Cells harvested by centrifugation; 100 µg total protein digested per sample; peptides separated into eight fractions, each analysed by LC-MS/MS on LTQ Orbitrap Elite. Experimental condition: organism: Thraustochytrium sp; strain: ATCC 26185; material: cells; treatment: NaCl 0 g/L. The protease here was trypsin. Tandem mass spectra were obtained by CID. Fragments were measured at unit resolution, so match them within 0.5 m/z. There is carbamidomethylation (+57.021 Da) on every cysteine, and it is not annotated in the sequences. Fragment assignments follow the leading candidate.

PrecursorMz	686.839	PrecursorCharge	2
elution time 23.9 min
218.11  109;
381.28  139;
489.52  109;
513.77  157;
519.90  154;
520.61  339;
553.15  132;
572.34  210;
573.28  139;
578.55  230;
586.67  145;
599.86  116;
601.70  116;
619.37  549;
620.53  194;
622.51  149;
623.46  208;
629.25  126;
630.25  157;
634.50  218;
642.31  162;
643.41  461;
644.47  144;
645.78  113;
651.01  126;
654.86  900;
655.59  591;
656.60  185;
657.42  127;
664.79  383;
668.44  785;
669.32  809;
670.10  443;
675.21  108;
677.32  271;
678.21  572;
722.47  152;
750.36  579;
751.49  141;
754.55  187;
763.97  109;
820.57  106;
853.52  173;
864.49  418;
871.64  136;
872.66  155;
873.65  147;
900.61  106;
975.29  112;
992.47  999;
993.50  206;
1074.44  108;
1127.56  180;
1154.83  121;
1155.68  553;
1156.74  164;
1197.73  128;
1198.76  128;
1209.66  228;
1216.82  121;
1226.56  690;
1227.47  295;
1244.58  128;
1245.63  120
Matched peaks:
| m/z | ion |
|---|---|
| 992.47 | b8+ |
| 1226.56 | b10+ |
| 750.36 | b6+ |
| 678.21 | p-H2O++ |
| 1155.68 | b9+ |
| 619.37 | b5+ |
| 864.49 | b7+ |
| 520.61 | b4+ |
| 1227.47 | b10+ isotope |
| 1209.66 | b10-NH3+ |
| 623.46 | y5+ |
| 993.50 | b8+ isotope |
| 620.53 | b5+ isotope |
| 754.55 | y6+ |
| 853.52 | y7+ |
| 1156.74 | b9+ isotope |
| 751.49 | b6+ isotope |
| 381.28 | y3+ |
| 1216.82 | y10+ |
| 218.11 | y2+ |
Ranked matches: {"RSFEVMNQYAK": "99%"}
Modifications: none
Chemical formula: C60H93N17O18S
Calculated monoisotopic mass: 1371.6605 Da
Intensity explained: 41%
Bond coverage: 8 of 10
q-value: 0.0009
Precursor neutral mass: 1371.663 Da